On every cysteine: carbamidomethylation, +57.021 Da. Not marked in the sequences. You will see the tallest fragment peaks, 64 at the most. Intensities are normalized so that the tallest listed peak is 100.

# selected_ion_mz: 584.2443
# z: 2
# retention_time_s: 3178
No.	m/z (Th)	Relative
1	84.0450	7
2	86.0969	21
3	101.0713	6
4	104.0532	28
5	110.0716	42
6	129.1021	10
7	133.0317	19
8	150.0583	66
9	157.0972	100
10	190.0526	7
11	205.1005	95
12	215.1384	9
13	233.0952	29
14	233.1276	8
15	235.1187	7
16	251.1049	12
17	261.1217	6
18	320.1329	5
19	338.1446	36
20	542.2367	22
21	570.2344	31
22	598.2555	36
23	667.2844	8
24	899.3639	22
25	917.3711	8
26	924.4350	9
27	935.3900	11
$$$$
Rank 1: TMEAHPYSTM (99%)
Modifications: none
Monoisotopic mass: 1166.4736 Da
Explained intensity: 73%
Backbone bonds with an ion: 6 of 9
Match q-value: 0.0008
Observed mass: 1166.474 Da
Specificity: one end was not made by the enzyme
Peaks accounted for:
m/z 205.10: a2
m/z 150.06: y1
m/z 110.07: immonium H
m/z 338.14: y3
m/z 598.26: y5
m/z 570.23: b5
m/z 233.10: b2
m/z 104.05: immonium M
m/z 899.36: b8-H2O
m/z 542.24: a5
m/z 251.10: y2
m/z 935.39: y8
m/z 917.37: b8
m/z 233.13: int(PY-CO)
m/z 667.28: b6
m/z 84.05: immonium E-H2O
m/z 235.12: int(HP)
m/z 261.12: int(PY)
m/z 320.13: y3-H2O

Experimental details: Digest: trypsin. The instrument was Q Exactive Plus.